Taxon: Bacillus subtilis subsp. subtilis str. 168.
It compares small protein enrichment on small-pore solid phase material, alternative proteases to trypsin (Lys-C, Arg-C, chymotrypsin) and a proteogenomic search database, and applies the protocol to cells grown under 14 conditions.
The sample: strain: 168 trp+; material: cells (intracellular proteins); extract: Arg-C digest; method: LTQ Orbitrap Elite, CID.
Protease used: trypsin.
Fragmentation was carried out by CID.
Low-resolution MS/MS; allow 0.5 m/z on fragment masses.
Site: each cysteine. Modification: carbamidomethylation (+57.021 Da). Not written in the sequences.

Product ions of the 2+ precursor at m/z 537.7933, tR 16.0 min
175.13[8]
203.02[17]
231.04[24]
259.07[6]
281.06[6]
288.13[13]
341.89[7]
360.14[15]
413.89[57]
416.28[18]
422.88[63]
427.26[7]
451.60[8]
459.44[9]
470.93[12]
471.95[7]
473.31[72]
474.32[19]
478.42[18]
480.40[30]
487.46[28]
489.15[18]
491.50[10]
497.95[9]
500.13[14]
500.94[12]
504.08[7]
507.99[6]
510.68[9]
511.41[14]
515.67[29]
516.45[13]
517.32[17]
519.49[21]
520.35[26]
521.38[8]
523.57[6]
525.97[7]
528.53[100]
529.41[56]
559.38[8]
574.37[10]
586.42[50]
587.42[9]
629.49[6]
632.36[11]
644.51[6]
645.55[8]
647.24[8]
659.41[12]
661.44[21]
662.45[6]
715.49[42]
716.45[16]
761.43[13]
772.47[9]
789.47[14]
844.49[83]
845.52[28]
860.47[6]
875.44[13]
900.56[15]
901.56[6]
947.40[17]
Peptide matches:
#1 TEEELGKIR | 99%
PTMs: none
Precursor mass error: +0.3 ppm
Observed mass: 1073.572 Da
Peptide ends: one end was not made by the enzyme
Fragment ions:
ion	m/z
y1	175.13
a2	203.02
b2	231.04
y2	288.13
b3	360.14
y7-H2O++	413.89
y3	416.28
y7++	422.88
y4	473.31
y4 isotope	474.32
y8++	487.46
b4	489.15
precursor-H2O++	528.53
y5	586.42
y5 isotope	587.42
b6	659.41
y6	715.49
y6 isotope	716.45
y7	844.49
y7 isotope	845.52
b8	900.56
b8 isotope	901.56